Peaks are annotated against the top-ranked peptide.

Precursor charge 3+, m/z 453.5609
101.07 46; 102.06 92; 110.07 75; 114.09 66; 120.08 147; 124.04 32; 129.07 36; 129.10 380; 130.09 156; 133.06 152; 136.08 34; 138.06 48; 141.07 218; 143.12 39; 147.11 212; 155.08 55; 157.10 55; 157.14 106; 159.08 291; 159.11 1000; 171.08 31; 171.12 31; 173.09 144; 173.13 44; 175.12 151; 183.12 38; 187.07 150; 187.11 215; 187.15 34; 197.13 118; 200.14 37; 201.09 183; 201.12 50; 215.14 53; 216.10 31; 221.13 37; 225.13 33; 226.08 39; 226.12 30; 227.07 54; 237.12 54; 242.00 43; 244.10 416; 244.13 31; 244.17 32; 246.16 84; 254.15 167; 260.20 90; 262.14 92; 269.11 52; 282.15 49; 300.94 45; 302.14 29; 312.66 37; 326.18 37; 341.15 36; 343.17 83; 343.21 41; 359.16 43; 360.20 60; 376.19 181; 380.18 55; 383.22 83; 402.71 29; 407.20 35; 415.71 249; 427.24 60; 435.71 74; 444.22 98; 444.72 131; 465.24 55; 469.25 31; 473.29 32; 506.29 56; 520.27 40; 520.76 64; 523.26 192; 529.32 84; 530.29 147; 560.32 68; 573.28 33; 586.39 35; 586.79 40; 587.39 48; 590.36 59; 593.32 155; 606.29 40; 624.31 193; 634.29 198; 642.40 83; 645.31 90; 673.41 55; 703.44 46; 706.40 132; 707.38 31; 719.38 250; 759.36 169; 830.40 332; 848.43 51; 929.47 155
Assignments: 175.12 [y1] | 246.16 [y2] | 383.22 [y3] | 530.29 [y4] | 645.31 [y5] | 759.36 [y6] | 380.18 [y6(2+)] | 830.40 [y7] | 415.71 [y7(2+)] | 929.47 [y8] | 465.24 [y8(2+)] | 586.79 [y10(2+)] | 187.11 [b2] | 302.14 [b3] | 520.27 [y9-H2O(2+)] | 520.76 [y9-NH3(2+)] | 159.11 [a2] | 343.17 [internal VDQ] | 101.07 [imm. Q] | 110.07 [imm. H] | 120.08 [imm. F]
Peptide candidates:
1) SVDQVANDFHAR [high, 99%]
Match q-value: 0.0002
Observed mass: 1357.661 Da
Residues the ladder does not order: S1-V2

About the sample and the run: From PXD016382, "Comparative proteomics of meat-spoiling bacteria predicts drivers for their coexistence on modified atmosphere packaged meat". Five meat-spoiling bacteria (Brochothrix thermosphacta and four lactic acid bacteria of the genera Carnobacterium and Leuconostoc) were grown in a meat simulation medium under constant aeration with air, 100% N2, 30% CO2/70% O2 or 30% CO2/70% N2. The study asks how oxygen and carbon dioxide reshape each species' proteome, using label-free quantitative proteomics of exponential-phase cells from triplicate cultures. The sample: material: bacterial cells; medium: meat simulation medium; time: exponential growth phase. Proteins were proteolysed with trypsin. Setup: Q Exactive HF-X, HCD.